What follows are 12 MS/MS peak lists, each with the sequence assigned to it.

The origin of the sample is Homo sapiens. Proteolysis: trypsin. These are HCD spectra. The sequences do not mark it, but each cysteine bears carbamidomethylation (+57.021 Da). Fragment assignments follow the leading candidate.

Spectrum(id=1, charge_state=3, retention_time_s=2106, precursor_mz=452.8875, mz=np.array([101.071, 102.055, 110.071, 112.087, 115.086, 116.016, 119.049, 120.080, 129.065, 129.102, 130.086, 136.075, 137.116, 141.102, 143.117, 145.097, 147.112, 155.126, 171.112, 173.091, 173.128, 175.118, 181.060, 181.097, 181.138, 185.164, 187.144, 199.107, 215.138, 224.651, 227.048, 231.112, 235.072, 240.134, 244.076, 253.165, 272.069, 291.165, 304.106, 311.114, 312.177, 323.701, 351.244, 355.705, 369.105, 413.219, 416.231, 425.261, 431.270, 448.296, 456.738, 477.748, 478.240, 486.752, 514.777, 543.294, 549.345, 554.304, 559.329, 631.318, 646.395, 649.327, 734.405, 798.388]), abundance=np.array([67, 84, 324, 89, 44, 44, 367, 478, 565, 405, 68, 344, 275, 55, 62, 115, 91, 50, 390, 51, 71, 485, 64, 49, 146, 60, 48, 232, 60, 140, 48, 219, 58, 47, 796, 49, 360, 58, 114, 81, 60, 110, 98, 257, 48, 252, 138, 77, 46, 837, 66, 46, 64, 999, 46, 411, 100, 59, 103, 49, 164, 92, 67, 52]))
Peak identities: y1 +R (175.118), y2 +H (312.177), y3 +L (425.261), y4 +E (554.304), y5^2 +R (355.705), y6^2 +D (413.219), y7^2 +F (486.752), y8^2 +I (543.294), b2 +(pyro)-QC (272.069), y7-18^2 (477.748), y7-17^2 (478.240), a2 (244.076), Q immonium (101.071), E immonium (102.055), H immonium (110.071), R-17 immonium (112.087), F immonium (120.080)
Peptide call: (pyro)-QCIFDRELHR (99%)

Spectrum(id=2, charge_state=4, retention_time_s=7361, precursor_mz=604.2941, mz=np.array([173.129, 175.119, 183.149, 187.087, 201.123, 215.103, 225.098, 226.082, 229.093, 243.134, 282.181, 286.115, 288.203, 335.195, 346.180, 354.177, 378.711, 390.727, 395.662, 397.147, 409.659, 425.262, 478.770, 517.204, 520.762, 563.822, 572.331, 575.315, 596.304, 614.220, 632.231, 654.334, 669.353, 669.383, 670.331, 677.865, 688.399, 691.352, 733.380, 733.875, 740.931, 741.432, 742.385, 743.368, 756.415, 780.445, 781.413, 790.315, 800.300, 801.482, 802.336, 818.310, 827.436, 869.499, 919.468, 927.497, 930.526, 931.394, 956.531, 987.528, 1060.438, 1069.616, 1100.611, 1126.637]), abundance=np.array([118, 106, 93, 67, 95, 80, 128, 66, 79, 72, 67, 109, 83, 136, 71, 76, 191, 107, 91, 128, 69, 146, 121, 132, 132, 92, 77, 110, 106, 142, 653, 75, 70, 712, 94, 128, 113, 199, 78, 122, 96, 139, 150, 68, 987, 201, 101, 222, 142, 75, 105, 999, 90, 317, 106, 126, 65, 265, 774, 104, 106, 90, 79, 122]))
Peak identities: y1 +R (175.119), y2 +I (288.203), y3 +H (425.262), y4 +F (572.331), y5 +P (669.383), y5^2 (335.195), y6 +S (756.415), y6^2 (378.711), y7 +I (869.499), y8 +S (956.531), y8^2 (478.770), y9 +L (1069.616), y10 +G (1126.637), y10^2 (563.822), y12^2 +NN (677.865), y13^2 +E (742.385), b2 +HS (225.098), b4 +YE (517.204), b5 +D (632.231), b6 +W (818.310), b6^2 (409.659), b7 +L (931.394), b8 +E (1060.438), y12-17^2 (669.353), y13-18^2 (733.380), y13-17^2 (733.875), b5-18 (614.220), b6-18 (800.300), a6 (790.315), int(LS-28) (173.129), int(LS) (201.123), int(NN) (229.093), int(LE) (243.134), int(NNG) (286.115)
Peptide call: HSYEDWLENNGLSISPFHIR (99%)

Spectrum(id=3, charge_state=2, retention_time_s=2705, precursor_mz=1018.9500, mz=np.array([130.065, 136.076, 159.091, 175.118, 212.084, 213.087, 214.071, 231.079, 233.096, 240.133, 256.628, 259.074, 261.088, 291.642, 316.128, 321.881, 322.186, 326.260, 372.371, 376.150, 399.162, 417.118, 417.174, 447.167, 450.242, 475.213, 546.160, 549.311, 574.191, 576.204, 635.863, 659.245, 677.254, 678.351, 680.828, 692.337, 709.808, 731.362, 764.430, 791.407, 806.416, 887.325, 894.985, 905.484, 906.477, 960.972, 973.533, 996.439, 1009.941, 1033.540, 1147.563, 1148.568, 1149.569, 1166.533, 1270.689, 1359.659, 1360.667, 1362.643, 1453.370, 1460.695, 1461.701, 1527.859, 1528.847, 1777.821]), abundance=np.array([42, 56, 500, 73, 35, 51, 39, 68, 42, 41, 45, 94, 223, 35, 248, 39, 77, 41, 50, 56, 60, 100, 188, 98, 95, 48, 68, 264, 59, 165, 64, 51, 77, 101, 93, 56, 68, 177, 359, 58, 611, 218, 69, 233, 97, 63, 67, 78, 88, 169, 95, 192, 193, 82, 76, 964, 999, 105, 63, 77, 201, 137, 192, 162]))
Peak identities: y1 +R (175.118), y2 +F (322.186), y3 +Q (450.242), y4 +V (549.311), y5 +E (678.351), y7 +GA (806.416), y8 +V (905.484), y9 +Q (1033.540), y10 +N(deam) (1148.568), y12 +PD (1360.667), y12^2 (680.828), y13 +T (1461.701), y13^2 (731.362), b2 +ME (261.088), b3 +W (447.167), b4 +E (576.204), b5 +T (677.254), b5-18 (659.245), a2 (233.096), parent-18^2 (1009.941), int(PD) (213.087), int(EW) (316.128), int(WET) (417.174), W immonium (159.091), y10+i (1149.569)
Peptide call: MEWETPDN(deam)QVGAEVQFR (98%)

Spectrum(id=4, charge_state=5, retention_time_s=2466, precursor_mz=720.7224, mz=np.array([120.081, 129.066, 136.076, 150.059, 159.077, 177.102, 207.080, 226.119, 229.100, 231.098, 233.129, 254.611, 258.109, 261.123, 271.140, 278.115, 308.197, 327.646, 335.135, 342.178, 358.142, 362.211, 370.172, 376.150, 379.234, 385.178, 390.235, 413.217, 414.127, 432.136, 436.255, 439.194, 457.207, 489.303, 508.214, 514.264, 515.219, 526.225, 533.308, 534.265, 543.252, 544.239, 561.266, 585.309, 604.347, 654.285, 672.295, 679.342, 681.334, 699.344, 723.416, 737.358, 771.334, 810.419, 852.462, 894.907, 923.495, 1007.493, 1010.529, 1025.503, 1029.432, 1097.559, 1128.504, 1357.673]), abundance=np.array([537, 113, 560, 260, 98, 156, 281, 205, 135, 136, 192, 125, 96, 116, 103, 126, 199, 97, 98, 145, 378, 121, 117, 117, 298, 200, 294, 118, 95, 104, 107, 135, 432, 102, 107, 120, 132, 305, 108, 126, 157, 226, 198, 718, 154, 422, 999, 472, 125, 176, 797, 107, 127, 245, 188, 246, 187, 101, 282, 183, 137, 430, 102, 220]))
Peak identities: y4 (390.235), y5 +V (489.303), y7 +PH (723.416), y7^2 (362.211), y8 +E (852.462), y9 +A (923.495), y10 +S (1010.529), y11 +S (1097.559), y13 +PY (1357.673), y13^2 (679.342), y18^2 (894.907), b8 (771.334), int(GYG) (278.115), int(PME) (358.142), int(DPY) (376.150), F immonium (120.081), Y immonium (136.076)
Peptide call: (ac)-QGSGSSQPMEVQEGYGFGSGDDPYSSAEPHVSGVK (90%)

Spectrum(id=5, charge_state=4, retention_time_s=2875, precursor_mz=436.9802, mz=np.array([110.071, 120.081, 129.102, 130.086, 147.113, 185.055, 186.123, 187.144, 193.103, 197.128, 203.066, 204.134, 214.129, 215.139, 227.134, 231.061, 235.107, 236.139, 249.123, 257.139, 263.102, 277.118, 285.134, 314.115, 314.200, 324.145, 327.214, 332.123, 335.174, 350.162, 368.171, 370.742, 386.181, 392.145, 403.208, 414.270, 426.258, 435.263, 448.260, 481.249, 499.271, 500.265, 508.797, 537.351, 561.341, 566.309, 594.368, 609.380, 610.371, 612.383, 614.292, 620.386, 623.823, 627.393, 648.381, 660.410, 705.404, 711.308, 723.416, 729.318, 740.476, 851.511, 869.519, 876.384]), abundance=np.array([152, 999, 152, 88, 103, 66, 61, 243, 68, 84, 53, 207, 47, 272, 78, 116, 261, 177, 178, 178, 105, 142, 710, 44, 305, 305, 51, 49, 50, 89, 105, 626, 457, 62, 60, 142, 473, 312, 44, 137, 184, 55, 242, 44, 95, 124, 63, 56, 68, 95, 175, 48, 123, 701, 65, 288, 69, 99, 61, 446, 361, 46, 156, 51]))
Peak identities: y1 +K (147.113), y2 +G (204.134), y4 +PL (414.270), y6 +GR (627.393), y6^2 (314.200), y7 +I (740.476), y7^2 (370.742), y8 +E (869.519), y8^2 (435.263), y9^2 +F (508.797), y10^2 +D (566.309), y11^2 +D (623.823), b2 +HF (285.134), b3 +T (386.181), b5 +ID (614.292), b6 +D (729.318), b7 +F (876.384), y1-18 (129.102), y1-17 (130.086), y2-18 (186.123), y6-17 (610.371), y8-18 (851.511), y8-18^2 (426.258), b3-18 (368.171), b6-18 (711.308), a2 (257.139), int(TI-28) (187.144), int(TI-18) (197.128), int(DD-28) (203.066), int(GR) (214.129), int(TI) (215.139), int(DD) (231.061), int(DF-28) (235.107), int(FT) (249.123), int(DF) (263.102), int(FE) (277.118), int(IGR) (327.214), int(DFE) (392.145), H immonium (110.071), F immonium (120.081)
Peptide call: HFTIDDFEIGRPLGK (99%)

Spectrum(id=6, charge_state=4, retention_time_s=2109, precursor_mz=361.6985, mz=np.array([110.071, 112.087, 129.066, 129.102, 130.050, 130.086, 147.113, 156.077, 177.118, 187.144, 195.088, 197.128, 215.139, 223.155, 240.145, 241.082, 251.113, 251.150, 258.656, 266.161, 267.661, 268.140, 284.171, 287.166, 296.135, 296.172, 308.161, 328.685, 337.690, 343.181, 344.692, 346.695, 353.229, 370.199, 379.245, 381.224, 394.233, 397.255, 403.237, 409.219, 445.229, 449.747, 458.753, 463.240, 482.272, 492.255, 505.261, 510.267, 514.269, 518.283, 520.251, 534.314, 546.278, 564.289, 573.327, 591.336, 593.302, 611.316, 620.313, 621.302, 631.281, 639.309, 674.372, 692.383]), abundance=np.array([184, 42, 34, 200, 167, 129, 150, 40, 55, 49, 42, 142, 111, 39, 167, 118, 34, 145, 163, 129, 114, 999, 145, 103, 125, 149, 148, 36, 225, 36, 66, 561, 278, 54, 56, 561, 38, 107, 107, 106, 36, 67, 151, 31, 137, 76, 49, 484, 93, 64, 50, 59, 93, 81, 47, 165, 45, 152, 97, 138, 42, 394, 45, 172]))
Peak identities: y1 +K (147.113), y2 +H (284.171), y3 +L (397.255), y4 +H (534.314), y4^2 (267.661), y5 +G (591.336), y5^2 (296.172), y6 +T (692.383), y6^2 (346.695), y7^2 +I (403.237), b2 +(pyro)-QR (268.140), b3 +L (381.224), b4 +E (510.267), b5 +E (639.309), y1-18 (129.102), y1-17 (130.086), y2-18 (266.161), y3-18 (379.245), y6-18 (674.372), y6-18^2 (337.690), y7-18^2 (394.233), y8-18^2 (458.753), b2-17 (251.113), b4-18 (492.255), b5-18 (621.302), a2 (240.145), a3 (353.229), a4 (482.272), a5 (611.316), int(IT-28) (187.144), int(GH) (195.088), int(IT-18) (197.128), int(IT) (215.139), int(HL-28) (223.155), int(HL) (251.150), int(TGH) (296.135), int(ITGH) (409.219), int(GHLH) (445.229), H immonium (110.071), R-17 immonium (112.087)
Peptide call: (pyro)-QRLEEITGHLHK (99%)

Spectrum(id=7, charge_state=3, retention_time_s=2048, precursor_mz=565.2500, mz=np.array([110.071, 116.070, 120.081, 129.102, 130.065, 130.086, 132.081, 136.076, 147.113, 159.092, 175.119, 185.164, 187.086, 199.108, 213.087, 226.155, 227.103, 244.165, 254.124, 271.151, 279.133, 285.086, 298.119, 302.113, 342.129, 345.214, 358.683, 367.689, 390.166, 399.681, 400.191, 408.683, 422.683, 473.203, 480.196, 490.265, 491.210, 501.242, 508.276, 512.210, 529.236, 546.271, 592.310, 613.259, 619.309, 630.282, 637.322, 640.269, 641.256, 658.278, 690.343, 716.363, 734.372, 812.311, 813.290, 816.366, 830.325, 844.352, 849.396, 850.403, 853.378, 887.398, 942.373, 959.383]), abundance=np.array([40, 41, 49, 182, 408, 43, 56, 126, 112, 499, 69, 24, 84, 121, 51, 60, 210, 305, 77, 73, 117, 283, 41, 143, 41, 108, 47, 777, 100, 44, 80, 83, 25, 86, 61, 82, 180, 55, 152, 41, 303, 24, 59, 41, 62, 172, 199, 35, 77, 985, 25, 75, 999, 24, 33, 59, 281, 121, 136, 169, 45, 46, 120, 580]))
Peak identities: y1 +K (147.113), y2 +P (244.165), y3 +T (345.214), y4 +Y (508.276), y5 +E (637.322), y6 +P (734.372), y6^2 (367.689), y7 +D (849.396), b2 +NR (271.151), b3 +E (400.191), b4 +E (529.236), b5 +E (658.278), b6 +W (844.352), b6^2 (422.683), b7 +D (959.383), b7^2 (480.196), y1-18 (129.102), y1-17 (130.086), y2-18 (226.155), y4-18 (490.265), y5-18 (619.309), y6-18 (716.363), y6-18^2 (358.683), b2-17 (254.124), b4-17 (512.210), b5-18 (640.269), b5-17 (641.256), a4 (501.242), a5 (630.282), a6 (816.366), int(TP) (199.108), int(DP) (213.087), int(PE) (227.103), int(WD) (302.113), int(DPE) (342.129), int(PEY) (390.166), int(PEYT) (491.210), Y immonium (136.076), W immonium (159.092), y7+i (850.403)
Peptide call: NREEEWDPEYTPK via the M+1 peak (90%)

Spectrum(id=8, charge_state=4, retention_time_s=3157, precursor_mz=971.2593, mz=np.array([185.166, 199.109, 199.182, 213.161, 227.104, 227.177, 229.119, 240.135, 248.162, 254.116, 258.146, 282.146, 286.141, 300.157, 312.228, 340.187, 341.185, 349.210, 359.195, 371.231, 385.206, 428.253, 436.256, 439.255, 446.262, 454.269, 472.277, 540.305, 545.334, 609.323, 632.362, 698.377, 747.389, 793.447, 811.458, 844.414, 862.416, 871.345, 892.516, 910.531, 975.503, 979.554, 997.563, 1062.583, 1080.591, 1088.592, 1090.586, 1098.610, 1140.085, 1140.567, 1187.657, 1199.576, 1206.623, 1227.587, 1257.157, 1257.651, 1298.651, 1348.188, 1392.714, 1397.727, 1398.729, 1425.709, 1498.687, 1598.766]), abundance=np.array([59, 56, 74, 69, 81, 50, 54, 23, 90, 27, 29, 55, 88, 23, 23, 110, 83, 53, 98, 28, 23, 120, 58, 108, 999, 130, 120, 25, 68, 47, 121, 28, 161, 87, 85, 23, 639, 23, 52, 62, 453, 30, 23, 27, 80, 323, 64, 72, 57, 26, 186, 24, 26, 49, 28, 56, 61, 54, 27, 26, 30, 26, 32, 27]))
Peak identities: y2 +TK (248.162), y3 +T (349.210), y4 +P (446.262), y5 +V (545.334), y6 +S (632.362), y7 +D (747.389), y8 +D (862.416), y9 +I (975.503), y10 +L (1088.592), y11 +V (1187.657), y15^2 (793.447), y23^2 (1257.157), y26^2 +PSS (1392.714), b3 +LGS (258.146), b4 +L (371.231), b5 +T (472.277), b7 +PE (698.377), b8 +I (811.458), b9 +V (910.531), b10 +S (997.563), b11 +T (1098.610), b25^2 (1298.651), b26^2 +V (1348.188), b27^2 +V (1397.727), y4-18 (428.253), y8-18 (844.414), b3-18 (240.135), b5-18 (454.269), b9-18 (892.516), b10-18 (979.554), b11-18 (1080.591), b22-18^2 (1140.085), b22-17^2 (1140.567), int(IV-28) (185.166), int(TP) (199.109), int(IL-28) (199.182), int(IV) (213.161), int(PE) (227.104), int(IL) (227.177), int(LN(deam)) (229.119), int(STP) (286.141), int(LN(deam)A) (300.157), int(VVL) (312.228), int(PEI) (340.187), int(GSLT) (359.195), int(PEIV) (439.255), y23^2+i (1257.651)
Peptide call: LGSLTPEIVSTPSSPEEEDKSILN(deam)AVVLIDDSVPTTK (99%)

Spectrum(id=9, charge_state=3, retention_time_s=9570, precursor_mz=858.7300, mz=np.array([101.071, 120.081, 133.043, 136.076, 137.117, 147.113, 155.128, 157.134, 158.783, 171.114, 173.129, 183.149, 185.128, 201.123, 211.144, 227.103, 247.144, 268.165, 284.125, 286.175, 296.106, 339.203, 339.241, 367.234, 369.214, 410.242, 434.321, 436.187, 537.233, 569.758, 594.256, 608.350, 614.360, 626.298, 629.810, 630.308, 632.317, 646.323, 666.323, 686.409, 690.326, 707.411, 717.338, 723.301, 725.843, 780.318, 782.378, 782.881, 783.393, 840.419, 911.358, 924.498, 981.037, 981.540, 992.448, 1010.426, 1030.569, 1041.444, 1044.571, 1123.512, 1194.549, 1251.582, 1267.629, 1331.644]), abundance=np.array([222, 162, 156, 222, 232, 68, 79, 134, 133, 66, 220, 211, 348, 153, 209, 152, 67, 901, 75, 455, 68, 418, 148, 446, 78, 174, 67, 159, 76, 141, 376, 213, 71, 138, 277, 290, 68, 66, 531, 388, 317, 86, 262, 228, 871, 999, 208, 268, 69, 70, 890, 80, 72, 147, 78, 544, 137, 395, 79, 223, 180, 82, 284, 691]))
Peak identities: y1 +K (147.113), y3 +CE (436.187), y4 +T (537.233), y5 +G (594.256), y6 +E (723.301), y7 +G (780.318), y8 +M (911.358), y9 +V (1010.426), y10 +L (1123.512), y11 +A (1194.549), b9 (1041.444), b10^2 +P (569.758), b11 +L (1251.582), b11^2 (626.298), b12^2 +Q (690.326), b13^2 +A (725.843), b14^2 +L (782.378), b13-17^2 (717.338), a1 (133.043), a2 (296.106), int(AL-28) (157.134), int(LP-28) (183.149), int(AL) (185.128), int(LP) (211.144), int(PLQ) (339.203), int(PLQA) (410.242), Q immonium (101.071), Y immonium (136.076), b14^2+i (782.881)
Peptide call: CYPHPGSELPLQALVMGEGTCEK via the M+1 peak (90%)

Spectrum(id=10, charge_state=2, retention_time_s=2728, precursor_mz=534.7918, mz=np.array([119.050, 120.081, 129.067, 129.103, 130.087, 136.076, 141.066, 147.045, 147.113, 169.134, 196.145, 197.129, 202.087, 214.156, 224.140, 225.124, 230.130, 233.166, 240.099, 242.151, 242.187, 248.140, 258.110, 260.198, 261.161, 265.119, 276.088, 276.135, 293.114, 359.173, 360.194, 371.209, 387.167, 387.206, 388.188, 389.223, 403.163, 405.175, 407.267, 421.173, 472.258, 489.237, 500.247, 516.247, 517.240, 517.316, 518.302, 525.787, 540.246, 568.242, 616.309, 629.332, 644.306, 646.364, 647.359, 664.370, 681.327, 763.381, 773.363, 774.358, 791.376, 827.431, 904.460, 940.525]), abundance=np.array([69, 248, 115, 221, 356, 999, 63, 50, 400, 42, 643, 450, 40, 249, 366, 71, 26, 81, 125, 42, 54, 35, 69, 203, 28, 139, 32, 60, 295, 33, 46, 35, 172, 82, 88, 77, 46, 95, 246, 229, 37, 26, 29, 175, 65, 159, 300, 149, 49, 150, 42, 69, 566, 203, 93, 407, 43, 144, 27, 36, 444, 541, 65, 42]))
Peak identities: y1 +K (147.113), y2 +I (260.198), y3 +F (407.267), y5 +EQ (664.370), y6 +Y (827.431), y7 +L (940.525), b2 +QL (242.151), y1-18 (129.103), y1-17 (130.087), y2-18 (242.187), y4-18 (517.316), y4-17 (518.302), y5-18 (646.364), b2-18 (224.140), b2-17 (225.124), b3-18 (387.206), b3-17 (388.188), b4-18 (516.247), b5-18 (644.306), b6-18 (791.376), b7-18 (904.460), a2 (214.156), parent-18^2 (525.787), int(FI-28) (233.166), int(EQ-18) (240.099), int(QF-28) (248.140), int(EQ) (258.110), int(FI) (261.161), int(YE-28) (265.119), int(QF) (276.135), int(YE) (293.114), int(YEQ-18) (403.163), int(YEQ) (421.173), int(YEQF) (568.242), F immonium (120.081), Y immonium (136.076)
Peptide call: QLYEQFIK (99%)

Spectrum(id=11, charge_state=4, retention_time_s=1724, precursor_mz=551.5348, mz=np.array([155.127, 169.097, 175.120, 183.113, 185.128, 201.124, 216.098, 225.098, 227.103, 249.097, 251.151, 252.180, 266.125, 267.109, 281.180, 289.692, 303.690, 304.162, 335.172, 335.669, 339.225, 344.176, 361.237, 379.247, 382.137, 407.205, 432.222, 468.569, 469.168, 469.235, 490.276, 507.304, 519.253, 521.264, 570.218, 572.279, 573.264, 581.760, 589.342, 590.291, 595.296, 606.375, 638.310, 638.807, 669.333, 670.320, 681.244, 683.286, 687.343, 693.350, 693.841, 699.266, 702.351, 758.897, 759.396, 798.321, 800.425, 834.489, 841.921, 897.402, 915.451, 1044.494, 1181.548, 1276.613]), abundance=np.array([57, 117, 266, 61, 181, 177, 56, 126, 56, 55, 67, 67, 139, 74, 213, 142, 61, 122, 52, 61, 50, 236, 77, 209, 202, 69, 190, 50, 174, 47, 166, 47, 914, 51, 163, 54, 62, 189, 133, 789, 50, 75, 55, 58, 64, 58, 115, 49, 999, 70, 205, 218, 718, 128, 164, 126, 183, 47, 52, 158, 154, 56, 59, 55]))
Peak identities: y1 +R (175.120), y2 +E (304.162), y3 +Q (432.222), y4 +S (519.253), y5 +A (590.291), y6 +P (687.343), y6^2 (344.176), y7 +L (800.425), y8 +D (915.451), y9 +E (1044.494), y10 +H (1181.548), b3 +KLH (379.247), b4 +Q (507.304), b5 +V (606.375), b5^2 (303.690), b7 +VE (834.489), b12^2 (702.351), b12^3 (468.569), b13^2 +L (758.897), y5-18 (572.279), y5-17 (573.264), y6-18 (669.333), y6-17 (670.320), y6-18^2 (335.172), b3-18 (361.237), b4-17 (490.276), b5-17 (589.342), b12-18^2 (693.350), b12-17^2 (693.841), int(PA) (169.097), int(SQ) (216.098), int(SH) (225.098), int(HE-18) (249.097), int(LH) (251.151), int(HQ) (266.125), int(HE) (267.109), int(HED) (382.137), int(SHED) (469.168), b13^2+i (759.396)
Peptide call: KLHQVVETSHEDLPASQER (99%)

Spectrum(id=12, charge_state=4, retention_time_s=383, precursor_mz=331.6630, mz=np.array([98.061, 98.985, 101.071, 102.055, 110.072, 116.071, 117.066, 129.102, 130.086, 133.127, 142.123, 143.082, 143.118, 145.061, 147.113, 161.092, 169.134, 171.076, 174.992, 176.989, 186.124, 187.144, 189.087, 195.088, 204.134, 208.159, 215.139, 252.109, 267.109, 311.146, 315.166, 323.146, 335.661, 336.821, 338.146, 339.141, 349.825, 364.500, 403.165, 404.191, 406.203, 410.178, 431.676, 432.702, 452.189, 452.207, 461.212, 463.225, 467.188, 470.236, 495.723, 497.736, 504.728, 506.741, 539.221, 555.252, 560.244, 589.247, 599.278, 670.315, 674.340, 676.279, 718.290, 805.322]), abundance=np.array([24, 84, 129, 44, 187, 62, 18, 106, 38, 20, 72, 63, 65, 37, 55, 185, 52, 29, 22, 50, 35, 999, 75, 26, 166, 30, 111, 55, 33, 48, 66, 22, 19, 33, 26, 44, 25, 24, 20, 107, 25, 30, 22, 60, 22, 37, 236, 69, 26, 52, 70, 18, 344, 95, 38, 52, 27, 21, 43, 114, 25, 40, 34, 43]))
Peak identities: y1 +K (147.113), y2 +G (204.134), y4 +HE (470.236), y5 +E (599.278), y6 +A (670.315), y6^2 (335.661), y7^2 +H (404.191), y8^2 +G (432.702), y9^2 +G (461.212), y10^2 +S (504.728), y10^3 (336.821), y11^2 +T (555.252), b2 +TL (215.139), y1-18 (129.102), y1-17 (130.086), y2-18 (186.124), y3-18 (315.166), y9-18^2 (452.207), y10-18^2 (495.723), a2 (187.144), int(SG-28) (117.066), int(SG) (145.061), int(TS-28) (161.092), int(TS-18) (171.076), int(TS) (189.087), int(GH) (195.088), int(GGH) (252.109), int(EH) (267.109), int(GGHA) (323.146), int(HAE) (338.146), int(SGGH) (339.141), int(AEHE) (467.188), E immonium (102.055), H immonium (110.072)
Peptide call: TLTSGGHAEHEGK (99%)